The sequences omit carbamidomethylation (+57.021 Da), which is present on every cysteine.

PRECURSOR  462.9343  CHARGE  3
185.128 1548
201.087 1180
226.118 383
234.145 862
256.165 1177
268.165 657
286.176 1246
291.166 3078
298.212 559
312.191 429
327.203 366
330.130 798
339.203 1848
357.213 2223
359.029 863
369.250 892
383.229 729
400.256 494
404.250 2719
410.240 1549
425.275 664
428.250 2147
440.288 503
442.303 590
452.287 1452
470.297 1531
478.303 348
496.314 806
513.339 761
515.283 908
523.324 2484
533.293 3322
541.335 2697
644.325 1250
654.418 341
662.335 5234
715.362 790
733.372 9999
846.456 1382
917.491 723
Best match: TALALAIAQ[Deamidated]ELGSK (secure, 99%)
Error: +3.2 ppm; Backbone bonds with an ion: 10 of 13; From protein: RuvB-like 1 (RUVBL1, Q9Y265); Residues: 77-90; Taxon: Homo sapiens; Order taken from the database: T1-L3, S13-K14
Peak identities:
- 234.15: y2
- 291.17: y3
- 404.25: y4
- 533.29: y5
- 662.34: y6
- 733.37: y7
- 846.46: y8
- 917.49: y9
- 286.18: b3
- 357.21: b4
- 470.30: b5
- 541.34: b6
- 654.42: b7
- 515.28: y5-H2O
- 644.33: y6-H2O
- 715.36: y7-H2O
- 268.17: b3-H2O
- 339.20: b4-H2O
- 452.29: b5-H2O
- 523.32: b6-H2O
- 442.30: a5
- 513.34: a6
- 185.13: internal AL
- 201.09: internal AQ[Deamidated]
- 256.17: internal ALA
- 298.21: internal LAL
- 330.13: internal AQ[Deamidated]E
- 369.25: internal ALAL

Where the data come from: The sample under study is from Homo sapiens. Proteins were cut into peptides with trypsin. Fragmented by HCD.